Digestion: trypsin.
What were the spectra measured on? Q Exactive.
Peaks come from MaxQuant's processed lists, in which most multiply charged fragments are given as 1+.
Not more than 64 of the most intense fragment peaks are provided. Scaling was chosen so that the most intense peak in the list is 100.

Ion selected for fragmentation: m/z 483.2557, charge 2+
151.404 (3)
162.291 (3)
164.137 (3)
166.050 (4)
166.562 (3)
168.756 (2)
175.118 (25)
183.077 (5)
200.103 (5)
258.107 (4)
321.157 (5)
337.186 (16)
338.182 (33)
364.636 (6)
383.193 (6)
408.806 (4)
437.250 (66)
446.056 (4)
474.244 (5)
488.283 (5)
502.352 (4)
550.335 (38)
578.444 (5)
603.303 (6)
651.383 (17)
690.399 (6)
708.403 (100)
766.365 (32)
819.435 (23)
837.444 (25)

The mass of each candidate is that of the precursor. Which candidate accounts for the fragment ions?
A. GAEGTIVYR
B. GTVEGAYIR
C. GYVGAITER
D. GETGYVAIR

Answer: A
b and y ion matches: 8 for A, 1 for B, 1 for C and 1 for D.

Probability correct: 99%
Assignments: 175.118 [y1+], 338.182 [y2+], 437.250 [y3+], 550.335 [y4+], 651.383 [y5+], 708.403 [y6+], 837.444 [y7+], 258.107 [b3+], 321.157 [y2-NH3+], 819.435 [y7-H2O+]